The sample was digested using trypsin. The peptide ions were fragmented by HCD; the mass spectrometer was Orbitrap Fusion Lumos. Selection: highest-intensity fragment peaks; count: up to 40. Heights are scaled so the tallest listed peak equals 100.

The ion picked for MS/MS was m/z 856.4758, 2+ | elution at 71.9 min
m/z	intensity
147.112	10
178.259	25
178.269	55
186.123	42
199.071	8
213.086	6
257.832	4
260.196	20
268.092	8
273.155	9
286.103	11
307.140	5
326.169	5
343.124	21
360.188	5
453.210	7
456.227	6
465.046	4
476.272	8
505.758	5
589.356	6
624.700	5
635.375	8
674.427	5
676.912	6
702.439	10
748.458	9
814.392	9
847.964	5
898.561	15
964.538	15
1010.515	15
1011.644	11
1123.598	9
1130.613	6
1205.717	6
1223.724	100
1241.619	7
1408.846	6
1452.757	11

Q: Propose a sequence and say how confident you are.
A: [Acetyl]-SSSGKPDLPVLLTDLK
Assignment confidence: 0.99

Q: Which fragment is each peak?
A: 147.112 = y1, 260.196 = y2, 476.272 = y4, 589.356 = y5, 702.439 = y6, 898.561 = y8, 1011.644 = y9, 1223.724 = y11, 1408.846 = y13, 814.392 = b8, 456.227 = b9^2, 1010.515 = b10, 505.758 = b10^2, 1123.598 = b11, 1452.757 = b14, 1205.717 = y11-18, 199.071 = b2-18, 286.103 = b3-18, 343.124 = b4-18, 847.964 = precursor-17^2, 186.123 = int. GK, 213.086 = int. PD, 273.155 = int. SGK, 326.169 = int. PDL, 360.188 = int. SSGK, 635.375 = int. PDLPVL